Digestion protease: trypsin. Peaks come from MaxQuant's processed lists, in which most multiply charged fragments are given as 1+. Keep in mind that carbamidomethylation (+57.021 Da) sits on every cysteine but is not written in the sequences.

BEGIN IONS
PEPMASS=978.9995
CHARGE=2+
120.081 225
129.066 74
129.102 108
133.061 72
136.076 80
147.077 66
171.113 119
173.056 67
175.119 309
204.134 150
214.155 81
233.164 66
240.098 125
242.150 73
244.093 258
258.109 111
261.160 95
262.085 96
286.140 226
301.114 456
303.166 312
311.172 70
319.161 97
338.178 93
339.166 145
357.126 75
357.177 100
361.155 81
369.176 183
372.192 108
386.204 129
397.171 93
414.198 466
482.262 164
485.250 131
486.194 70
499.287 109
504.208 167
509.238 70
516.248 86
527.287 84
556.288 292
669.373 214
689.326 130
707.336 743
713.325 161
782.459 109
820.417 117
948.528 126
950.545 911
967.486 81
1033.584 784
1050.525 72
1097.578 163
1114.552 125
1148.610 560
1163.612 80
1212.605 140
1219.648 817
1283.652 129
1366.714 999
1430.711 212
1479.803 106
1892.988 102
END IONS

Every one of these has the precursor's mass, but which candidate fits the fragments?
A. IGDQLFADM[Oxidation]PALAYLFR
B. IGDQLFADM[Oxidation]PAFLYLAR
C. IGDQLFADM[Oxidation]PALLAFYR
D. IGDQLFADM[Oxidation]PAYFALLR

C
How many b and y ions does each candidate match? 12 for A, 11 for B, 15 for C and 11 for D.

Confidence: 99%
Peak labels: 175.119 y1; 338.178 y2; 485.250 y3; 556.288 y4; 669.373 y5; 782.459 y6; 950.545 y8; 1097.578 y9; 1212.605 y10; 1283.652 y11; 1430.711 y12; 171.113 b2; 286.140 b3; 414.198 b4; 527.287 b5; 1033.584 y9-CH4SO; 1148.610 y10-CH4SO; 1219.648 y11-CH4SO; 1366.714 y12-CH4SO; 1479.803 y13-CH4SO; 397.171 b4-NH3; 386.204 a4; 499.287 a5; 301.114 internal-GDQ; 357.177 internal-DQL; 120.081 F immonium; 136.076 Y immonium